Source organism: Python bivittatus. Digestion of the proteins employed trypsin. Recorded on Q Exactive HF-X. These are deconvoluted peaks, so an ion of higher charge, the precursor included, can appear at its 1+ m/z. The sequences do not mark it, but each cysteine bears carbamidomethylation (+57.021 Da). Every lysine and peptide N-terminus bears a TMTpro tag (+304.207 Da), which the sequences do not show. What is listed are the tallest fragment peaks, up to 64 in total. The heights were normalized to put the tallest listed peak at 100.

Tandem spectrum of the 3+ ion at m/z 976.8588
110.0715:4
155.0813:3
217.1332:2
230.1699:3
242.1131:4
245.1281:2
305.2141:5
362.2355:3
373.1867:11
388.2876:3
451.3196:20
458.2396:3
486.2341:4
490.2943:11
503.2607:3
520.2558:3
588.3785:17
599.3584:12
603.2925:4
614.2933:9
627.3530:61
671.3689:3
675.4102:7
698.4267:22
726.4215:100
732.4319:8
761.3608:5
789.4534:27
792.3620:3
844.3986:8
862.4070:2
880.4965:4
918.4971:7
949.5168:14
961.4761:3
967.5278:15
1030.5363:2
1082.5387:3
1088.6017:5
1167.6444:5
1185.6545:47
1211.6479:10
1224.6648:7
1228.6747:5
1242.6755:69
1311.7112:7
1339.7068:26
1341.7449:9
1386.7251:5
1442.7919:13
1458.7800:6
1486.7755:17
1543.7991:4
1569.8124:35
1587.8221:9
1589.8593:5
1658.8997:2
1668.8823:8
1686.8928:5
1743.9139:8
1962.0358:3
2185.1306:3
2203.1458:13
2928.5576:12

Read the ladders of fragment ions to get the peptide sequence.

For the precursor at m/z 976.8588 in charge state 3+, the neutral mass is 2927.555 Da.

y ladder from the C-terminus, baseline water + proton = 19.018:
y1 451.3196: +432.3018 = K(+304.21)
y2 588.3785: +137.0589 = H
y3 675.4102: +87.0317 = S
y4 732.4319: +57.0217 = G
y5 789.4534: +57.0215 = G
y6 918.4971: +129.0437 = E
y8 1088.6017: +170.1046 = a gap that fits A + V, or G + L/I (order open)
y9 1185.6545: +97.0528 = P
y10 1242.6755: +57.0210 = G
y11 1341.7449: +99.0694 = V
y12 1442.7919: +101.0470 = T
y13 1589.8593: +147.0674 = F
y(n) 1962.0358: +372.1765 = a gap consistent with W + W
y(n) 2203.1458: +241.1100 = a gap of unknown composition
Step from the last y ion to MH+: 725.42 = a gap of unknown composition

b ladder from the N-terminus, baseline proton = 1.007:
b1 362.2355: +361.2282 = G with the terminal +304.21
b2 490.2943: +128.0588 = Q
b3 627.3530: +137.0587 = H
b4 726.4215: +99.0685 = V
b6 880.4965: +154.0750 = a gap that fits G + P (order open)
b7 967.5278: +87.0313 = S
b9 1211.6479: +244.1201 = a gap that fits F + P, or L/I + M (order open)
b10 1339.7068: +128.0589 = Q
b11 1486.7755: +147.0687 = F
b12 1587.8221: +101.0466 = T
b13 1686.8928: +99.0707 = V
b14 1743.9139: +57.0211 = G

Result: GQHV<154.0750>S<244.1201>QFTVGP<170.1046>EGGSHK, incomplete where a mass is shown.

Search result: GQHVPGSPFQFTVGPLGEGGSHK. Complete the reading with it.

- PG: calculated 154.074, observed 154.0750
- PF: calculated 244.121, observed 244.1201
- LG: calculated 170.106, observed 170.1046
Peptide mass: 2927.554 Da (calculated).

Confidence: 0.99
Fragment assignments: 726.4215 [b4] | 1242.6755 [y10] | 627.3530 [b3] | 1185.6545 [y9] | 1569.8124 [b12-H2O] | 789.4534 [y5] | 1339.7068 [b10] | 698.4267 [a4] | 451.3196 [y1] | 1486.7755 [b11] | 588.3785 [y2] | 967.5278 [b7] | 949.5168 [b7-H2O] | 1442.7919 [y12] | 2203.1458 [y19] | 2928.5576 [prec] | 599.3584 [a3] | 373.1867 [internal PFQ] | 490.2943 [b2] | 1211.6479 [b9] | 1587.8221 [b12] | 1341.7449 [y11] | 614.2933 [internal PGSPFQ] | 1743.9139 [b14] | 1668.8823 [b13-H2O] | 732.4319 [y4] | 918.4971 [y6] | 675.4102 [y3] | 1224.6648 [y10-H2O] | 1311.7112 [a10] | 1458.7800 [a11] | 1686.8928 [b13] | 1088.6017 [y8] | 305.2141 [tag ion] | 1589.8593 [y13] | 1167.6444 [y9-H2O] | 486.2341 [internal PGSPF] | 880.4965 [b6] | 242.1131 [internal PGS] | 110.0715 [H immonium] | 362.2355 [b1] | 671.3689 [y11++] | 155.0813 [internal PG] | 1962.0358 [y16] | 520.2558 [internal PFQF] | 2185.1306 [y19-H2O] | 245.1281 [internal PF] | 217.1332 [internal PF-CO] | 1658.8997 [a13]